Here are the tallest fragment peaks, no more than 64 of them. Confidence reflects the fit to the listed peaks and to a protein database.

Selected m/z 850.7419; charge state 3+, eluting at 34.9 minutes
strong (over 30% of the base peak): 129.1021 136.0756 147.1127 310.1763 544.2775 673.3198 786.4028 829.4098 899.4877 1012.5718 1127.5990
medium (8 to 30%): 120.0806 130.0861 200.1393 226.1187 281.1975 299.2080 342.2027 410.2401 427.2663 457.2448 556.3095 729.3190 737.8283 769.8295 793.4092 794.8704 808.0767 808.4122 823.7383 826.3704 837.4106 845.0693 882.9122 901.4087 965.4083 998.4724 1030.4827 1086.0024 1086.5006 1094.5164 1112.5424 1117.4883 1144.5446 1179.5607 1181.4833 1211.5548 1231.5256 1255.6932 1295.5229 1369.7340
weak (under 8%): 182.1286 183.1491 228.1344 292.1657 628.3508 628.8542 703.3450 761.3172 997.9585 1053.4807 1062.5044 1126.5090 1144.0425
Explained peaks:
* 147.1127 = y(1)
* 310.1763 = y(2)
* 457.2448 = y(3)
* 544.2775 = y(4)
* 673.3198 = y(5)
* 786.4028 = y(6)
* 899.4877 = y(7)
* 1012.5718 = y(8)
* 1127.5990 = y(9)
* 1255.6932 = y(10)
* 628.3508 = y(10)(2+)
* 1369.7340 = y(11)
* 793.4092 = y(13)(2+)
* 997.9585 = y(16)(2+)
* 1126.5090 = y(18)(2+)
* 1211.5548 = y(20)(2+)
* 200.1393 = b(2)
* 299.2080 = b(3)
* 427.2663 = b(4)
* 556.3095 = b(5)
* 703.3450 = b(6)
* 965.4083 = b(8)
* 1181.4833 = b(10)
* 1295.5229 = b(11)
* 769.8295 = b(13)(2+)
* 826.3704 = b(14)(2+)
* 882.9122 = b(15)(2+)
* 129.1021 = y(1)-H2O
* 130.0861 = y(1)-NH3
* 292.1657 = y(2)-H2O
* 1053.4807 = y(17)-H2O(2+)
* 1094.5164 = y(18)-CH4SO(2+)
* 1179.5607 = y(20)-CH4SO(2+)
* 182.1286 = b(2)-H2O
* 281.1975 = b(3)-H2O
* 410.2401 = b(4)-NH3
* 901.4087 = b(8)-CH4SO
* 1117.4883 = b(10)-CH4SO
* 1231.5256 = b(11)-CH4SO
* 761.3172 = b(13)-NH3(2+)
* 829.4098 = precursor-CH4SO(3+)
* 845.0693 = precursor-NH3(3+)
* 228.1344 = int VQ
* 342.2027 = int DLL
* 120.0806 = F immonium
* 136.0756 = Y immonium
* 628.8542 = y(10)(2+)+i
Peptide: KAVQEM(+15.99)M(+15.99)DSENKDLLIESFYK (0.99)
Molecular formula: C110H176N26O39S2 | Theoretical neutral mass: 2549.2029 Da | Mass error: +0.4 ppm | Bond coverage: 18 of 20 | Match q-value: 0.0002 | Measured neutral mass: 2549.204 Da | Order not shown by the fragments: M7-D8, S9-E10

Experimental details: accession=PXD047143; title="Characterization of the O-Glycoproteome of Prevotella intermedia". Source species: Prevotella intermedia ATCC 25611 = DSM 20706. Recorded for this sample: strain: ATCC 25611. The proteins were cleaved with trypsin. MS instrument: Orbitrap Fusion Lumos | fragmentation: HCD.